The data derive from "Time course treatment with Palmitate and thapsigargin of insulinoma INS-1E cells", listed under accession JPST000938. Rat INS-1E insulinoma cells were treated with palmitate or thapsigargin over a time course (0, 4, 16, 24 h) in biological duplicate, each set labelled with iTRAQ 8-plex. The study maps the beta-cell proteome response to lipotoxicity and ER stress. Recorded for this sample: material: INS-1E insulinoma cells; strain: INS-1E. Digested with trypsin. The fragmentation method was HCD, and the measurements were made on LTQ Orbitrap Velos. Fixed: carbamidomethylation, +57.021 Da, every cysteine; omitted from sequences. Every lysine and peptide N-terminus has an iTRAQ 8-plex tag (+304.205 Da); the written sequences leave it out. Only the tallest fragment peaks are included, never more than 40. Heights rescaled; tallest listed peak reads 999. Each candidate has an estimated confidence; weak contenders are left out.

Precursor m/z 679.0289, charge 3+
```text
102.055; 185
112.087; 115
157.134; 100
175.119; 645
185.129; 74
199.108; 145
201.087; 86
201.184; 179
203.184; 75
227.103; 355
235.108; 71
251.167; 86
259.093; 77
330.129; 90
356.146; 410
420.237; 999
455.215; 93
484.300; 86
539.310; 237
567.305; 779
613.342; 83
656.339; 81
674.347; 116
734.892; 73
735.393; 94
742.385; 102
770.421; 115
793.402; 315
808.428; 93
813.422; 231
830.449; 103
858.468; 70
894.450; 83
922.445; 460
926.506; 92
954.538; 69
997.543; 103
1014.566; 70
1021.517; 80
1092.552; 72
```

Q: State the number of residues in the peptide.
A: 15 residues long.

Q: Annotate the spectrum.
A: 175.119 is y1 | 251.167 is y4^2+ | 830.449 is y7 | 1014.566 is y9 | 734.892 is y13^2+ | 808.428 is y14^2+ | 420.237 is b1 | 567.305 is b2 | 793.402 is b4 | 922.445 is b5 | 1021.517 is b6 | 1092.552 is b7 | 484.300 is y4-NH3 | 613.342 is y5-NH3 | 742.385 is y6-NH3 | 813.422 is y7-NH3 | 926.506 is y8-NH3 | 997.543 is y9-NH3 | 539.310 is a2 | 894.450 is a5 | 157.134 is AI-CO internal | 185.129 is AI internal | 199.108 is PE-CO internal | 201.087 is AE internal | 227.103 is PE internal | 259.093 is EE internal | 330.129 is AEE internal | 356.146 is PEE internal | 455.215 is PEEV internal | 102.055 is imm(E) | 112.087 is imm(R-NH3) | 735.393 is y13^2+ iso1

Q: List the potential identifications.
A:
#1 DFPEEVAIAEELGRR [confident, 99%]

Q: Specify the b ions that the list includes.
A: b1, b2, b4, b5, b6 and b7.

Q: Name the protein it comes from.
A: Pro-glucagon (Gcg, P06883, Rattus norvegicus), residues 131 to 145.

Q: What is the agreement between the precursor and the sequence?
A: Using the theoretical m/z of 679.0302, one obtains an error of -2.0 ppm.

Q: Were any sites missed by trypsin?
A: Missed sites: 1, after R14.